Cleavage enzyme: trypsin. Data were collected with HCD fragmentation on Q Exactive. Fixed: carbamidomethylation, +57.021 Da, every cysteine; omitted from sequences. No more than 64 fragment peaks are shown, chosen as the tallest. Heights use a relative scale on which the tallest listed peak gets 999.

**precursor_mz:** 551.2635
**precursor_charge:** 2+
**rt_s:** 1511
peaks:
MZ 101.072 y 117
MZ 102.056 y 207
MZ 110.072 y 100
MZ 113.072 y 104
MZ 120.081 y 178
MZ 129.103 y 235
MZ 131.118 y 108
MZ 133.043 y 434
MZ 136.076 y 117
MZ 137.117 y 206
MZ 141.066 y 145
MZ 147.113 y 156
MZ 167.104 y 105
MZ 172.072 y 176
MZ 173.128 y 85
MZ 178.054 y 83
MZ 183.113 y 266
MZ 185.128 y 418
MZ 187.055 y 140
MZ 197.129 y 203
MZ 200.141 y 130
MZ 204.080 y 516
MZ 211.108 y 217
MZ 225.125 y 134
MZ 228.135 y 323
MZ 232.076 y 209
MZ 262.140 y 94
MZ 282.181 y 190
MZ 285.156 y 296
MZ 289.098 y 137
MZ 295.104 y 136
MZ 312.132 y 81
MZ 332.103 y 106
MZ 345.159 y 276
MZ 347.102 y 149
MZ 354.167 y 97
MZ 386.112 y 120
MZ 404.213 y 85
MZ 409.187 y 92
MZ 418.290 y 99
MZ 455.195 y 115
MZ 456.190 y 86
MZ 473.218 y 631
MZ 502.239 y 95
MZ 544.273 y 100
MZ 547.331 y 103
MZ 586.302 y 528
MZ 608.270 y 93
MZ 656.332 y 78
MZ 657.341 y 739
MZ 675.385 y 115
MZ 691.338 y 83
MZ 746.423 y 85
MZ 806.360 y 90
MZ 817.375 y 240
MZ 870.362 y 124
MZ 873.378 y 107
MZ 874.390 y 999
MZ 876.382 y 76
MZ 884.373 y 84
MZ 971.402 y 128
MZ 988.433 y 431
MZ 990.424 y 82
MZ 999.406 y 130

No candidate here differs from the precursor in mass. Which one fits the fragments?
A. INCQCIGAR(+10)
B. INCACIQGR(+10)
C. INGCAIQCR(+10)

Result: C, INGCAIQCR(+10).

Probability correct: 99%
Fragment ions:
y1: 185.128
y2: 345.159
y3: 473.218
y4: 586.302
y5: 657.341
y6: 817.375
y6(2+): 409.187
y7: 874.390
y8: 988.433
b2: 228.135
b3: 285.156
y3-17: 456.190
y8-17: 971.402
b2-17: 211.108
a2: 200.141
NG internal: 172.072
CA-28 internal: 204.080
CA internal: 232.076
QC internal: 289.098
NGC internal: 332.103
Q immonium: 101.072
C(cam) immonium: 133.043